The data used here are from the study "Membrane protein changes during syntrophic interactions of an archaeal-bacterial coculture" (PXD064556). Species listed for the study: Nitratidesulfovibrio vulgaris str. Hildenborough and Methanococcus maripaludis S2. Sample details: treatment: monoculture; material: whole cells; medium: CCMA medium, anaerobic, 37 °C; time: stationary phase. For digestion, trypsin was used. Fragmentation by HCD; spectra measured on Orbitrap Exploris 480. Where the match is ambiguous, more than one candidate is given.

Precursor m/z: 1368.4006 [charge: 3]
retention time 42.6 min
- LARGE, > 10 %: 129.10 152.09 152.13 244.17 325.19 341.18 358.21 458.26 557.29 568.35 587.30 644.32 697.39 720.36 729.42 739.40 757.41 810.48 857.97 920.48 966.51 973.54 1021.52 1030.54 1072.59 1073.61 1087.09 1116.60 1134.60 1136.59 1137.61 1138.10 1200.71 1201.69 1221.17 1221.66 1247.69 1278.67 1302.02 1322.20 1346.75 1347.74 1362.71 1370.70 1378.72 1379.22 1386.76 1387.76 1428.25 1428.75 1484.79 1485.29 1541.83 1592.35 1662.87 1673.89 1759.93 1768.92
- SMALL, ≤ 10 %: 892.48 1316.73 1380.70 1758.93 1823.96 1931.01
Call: SLKEEGIYTILVNSN(deam)PATIQTDTNIADKVYLEPLNPK, probability 80%; or SLKEEGIYTILVN(deam)SNPATIQTDTNIADKVYLEPLNPK, probability 5%; or SLKEEGIYTILVNSNPATIQ(deam)TDTNIADKVYLEPLNPK, probability 5%
Positional isomers that this scan does not fully resolve.
Measured neutral mass: 4102.180 Da
Peak labels under the best match: y5 568.35, y25^2 1379.22, y1-H2O 129.10, b7 757.41, y2 244.17, precursor-NH3^3 1362.71, y27^2 1485.29, y26^2 1428.75, b8 920.48, b10 1134.60, y6 697.39, b5 587.30, y30^2 1673.89, y24^2 1322.20, y8 973.54, b4 458.26, b11 1247.69, b9 1021.52, y3 358.21, b12 1346.75, y29^2 1592.35, y22^2 1221.17, b10-H2O 1116.60, b16 1759.93, b21^2 1137.61, internal PLN 325.19, y12 M+1 1387.76, y12 1386.76, y28^2 1541.83, y7 810.48, y9 1072.59, y10 1200.71, y23^2 1278.67, b6 644.32, y15^2 857.97, a7 729.42, b7-H2O 739.40, b18^2 966.51, b15 1662.87, y3-NH3 341.18, y25-NH3^2 1370.70, b20^2 1087.09, a8 892.48, y17 1931.01, y32^2 1758.93